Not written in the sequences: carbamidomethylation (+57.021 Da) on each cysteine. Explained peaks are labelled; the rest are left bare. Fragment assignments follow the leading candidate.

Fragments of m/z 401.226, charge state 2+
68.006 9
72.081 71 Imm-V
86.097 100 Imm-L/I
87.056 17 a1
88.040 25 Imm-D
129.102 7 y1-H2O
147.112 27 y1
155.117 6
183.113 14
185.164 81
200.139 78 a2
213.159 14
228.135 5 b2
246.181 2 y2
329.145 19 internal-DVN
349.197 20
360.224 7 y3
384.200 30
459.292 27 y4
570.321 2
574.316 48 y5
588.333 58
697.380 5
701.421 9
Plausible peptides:
* NLDVNVK, firm
Modified residues: none; Chemical formula: C34H60N10O12; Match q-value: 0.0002; From protein: Small ribosomal subunit protein uS11 (rpsK, P59374); Residues: 81-87; Stretches of unproven order: N1-L2

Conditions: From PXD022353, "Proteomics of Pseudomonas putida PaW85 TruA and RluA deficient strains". The sample was sourced from Pseudomonas putida KT2440. The proteins had been digested by trypsin. Spectrometer: LTQ Orbitrap XL.